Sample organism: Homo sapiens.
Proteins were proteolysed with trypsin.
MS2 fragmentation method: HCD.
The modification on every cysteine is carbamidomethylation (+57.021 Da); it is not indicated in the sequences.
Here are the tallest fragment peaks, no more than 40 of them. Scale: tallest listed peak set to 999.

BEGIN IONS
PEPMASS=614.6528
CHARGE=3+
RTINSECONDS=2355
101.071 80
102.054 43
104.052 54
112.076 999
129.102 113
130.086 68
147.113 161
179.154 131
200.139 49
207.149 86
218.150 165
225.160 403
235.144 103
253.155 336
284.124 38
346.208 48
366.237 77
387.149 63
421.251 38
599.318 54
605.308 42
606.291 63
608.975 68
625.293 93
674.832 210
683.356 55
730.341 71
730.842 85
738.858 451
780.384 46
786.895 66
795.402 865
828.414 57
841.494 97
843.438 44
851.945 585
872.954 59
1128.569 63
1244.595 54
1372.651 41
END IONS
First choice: (ac)-PLLQVTRQEEEMQAK
P(correct): 99%
Lower-ranked matches: nothing close
Modified residues: acetylation on the N-terminus
Elemental formula: C78H132N22O27S
Calculated mass: 1840.9353 Da
Mass error: +0.7 ppm
Intensity explained: 87%
Bond coverage: 10 of 14
Protein: Myosin-11 (MYH11, P35749)
Position in protein: 843-857
Taxon: Homo sapiens
Order not shown by the fragments: T6-E10
Marked peaks:
147.113 → y1+
218.150 → y2+
346.208 → y3+
606.291 → y5+
625.293 → y10++
674.832 → y11++
738.858 → y12++
795.402 → y13++
851.945 → y14++
253.155 → b2+
366.237 → b3+
683.356 → b11++
129.102 → y1-H2O+
130.086 → y1-NH3+
200.139 → y2-H2O+
730.341 → y12-NH3++
786.895 → y13-NH3++
843.438 → y14-NH3++
235.144 → b2-H2O+
112.076 → a1+
225.160 → a2+
608.975 → prec-NH3+++
387.149 → internal QEE
101.071 → immonium Q
102.054 → immonium E
104.052 → immonium M
730.842 → y12-NH3++ iso1